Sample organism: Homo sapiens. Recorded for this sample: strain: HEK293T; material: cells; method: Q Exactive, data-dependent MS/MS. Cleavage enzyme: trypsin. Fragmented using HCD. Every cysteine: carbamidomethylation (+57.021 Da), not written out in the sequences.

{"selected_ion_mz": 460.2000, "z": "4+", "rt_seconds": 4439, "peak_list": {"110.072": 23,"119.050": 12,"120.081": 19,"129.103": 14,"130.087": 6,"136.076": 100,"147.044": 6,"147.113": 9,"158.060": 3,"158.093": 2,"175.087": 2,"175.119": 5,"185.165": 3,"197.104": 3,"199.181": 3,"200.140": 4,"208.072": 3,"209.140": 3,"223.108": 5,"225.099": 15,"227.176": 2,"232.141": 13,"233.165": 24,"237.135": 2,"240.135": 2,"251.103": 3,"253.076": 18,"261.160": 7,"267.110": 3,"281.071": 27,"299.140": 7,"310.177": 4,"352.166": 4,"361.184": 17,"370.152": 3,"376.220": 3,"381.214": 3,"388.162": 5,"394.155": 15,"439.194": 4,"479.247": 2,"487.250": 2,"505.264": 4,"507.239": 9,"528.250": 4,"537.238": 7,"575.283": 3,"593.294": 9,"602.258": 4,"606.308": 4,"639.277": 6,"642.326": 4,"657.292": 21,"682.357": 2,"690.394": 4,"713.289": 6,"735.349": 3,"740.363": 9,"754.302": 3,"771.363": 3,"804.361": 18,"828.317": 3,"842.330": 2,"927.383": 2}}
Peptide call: YYSHVDYRDYDEGR
Confidence: 0.90
Also possible: none
Mods: none
Chemical formula: C81H108N22O28
Backbone bonds with an ion: 6 of 13
Observed mass: 1836.771 Da
Fragment matches: 175.12 y1 +R, 232.14 y2 +G, 361.18 y3 +E, 639.28 y5 +YD, 754.30 y6 +D, 537.24 y8²⁺ +YR, 158.09 y1-NH3, 267.11 b4-H2O²⁺, 299.14 a2, 370.15 internal YSH-H2O, 388.16 internal YSH, 439.19 internal SHVD, 110.07 imm. H, 136.08 imm. Y